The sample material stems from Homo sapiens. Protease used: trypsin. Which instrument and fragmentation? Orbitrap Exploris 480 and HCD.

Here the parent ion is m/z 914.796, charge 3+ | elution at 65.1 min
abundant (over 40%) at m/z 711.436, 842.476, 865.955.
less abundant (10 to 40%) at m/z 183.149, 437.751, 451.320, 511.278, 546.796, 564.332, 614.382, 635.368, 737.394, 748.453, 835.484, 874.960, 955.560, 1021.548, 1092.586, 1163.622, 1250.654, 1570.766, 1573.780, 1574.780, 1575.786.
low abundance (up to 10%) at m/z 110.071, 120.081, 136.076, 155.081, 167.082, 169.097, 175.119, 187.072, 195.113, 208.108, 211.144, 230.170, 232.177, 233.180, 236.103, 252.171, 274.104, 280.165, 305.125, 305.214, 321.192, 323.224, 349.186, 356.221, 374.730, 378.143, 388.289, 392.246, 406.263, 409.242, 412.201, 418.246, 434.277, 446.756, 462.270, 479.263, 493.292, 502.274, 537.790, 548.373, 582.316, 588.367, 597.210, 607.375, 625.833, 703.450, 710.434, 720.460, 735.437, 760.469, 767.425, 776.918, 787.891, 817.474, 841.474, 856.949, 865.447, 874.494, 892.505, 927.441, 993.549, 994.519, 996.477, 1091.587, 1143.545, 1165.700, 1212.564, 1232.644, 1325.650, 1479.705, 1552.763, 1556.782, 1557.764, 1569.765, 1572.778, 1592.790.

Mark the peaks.
imm Y at 136.076; PI-CO internal at 183.149; GE internal at 187.072; PI internal at 211.144; SGE internal at 274.104; whole tag at 305.214; y3^2 at 356.221; S[Phospho]PI internal at 378.143; b1 at 392.246; y1 at 451.320; b2 at 493.292; b3 at 564.332; a4 at 607.375; y2 at 614.382; b4 at 635.368; y3 at 711.436; a5 at 720.460; b5 at 748.453; y11-H3PO4^2 at 776.918; b6-H2O at 817.474; b6 at 835.484; y4 at 842.476; b7-H2O at 874.494; b7 at 892.505; y5 at 955.560; a8 at 993.549; b8 at 1021.548; b9 at 1092.586; b10 at 1163.622; y7 at 1165.700; b11-H2O at 1232.644; b11 at 1250.654; b13-H3PO4 at 1479.705

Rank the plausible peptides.
[TMTpro]-STAALSGEAASC[Carbamidomethyl]S[Phospho]PIIMPYK[TMTpro] 0.99

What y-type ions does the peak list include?
y1, y2, y3, y4, y5 and y7.

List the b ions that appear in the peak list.
b1, b2, b3, b4, b5, b6, b7, b8, b9, b10 and b11.

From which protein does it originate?
Ensconsin (MAP7, Q14244), residues 242 to 261.

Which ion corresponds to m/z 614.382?
Identity of m/z 614.382: y2 - the last 2 residues (YK), charge 1+.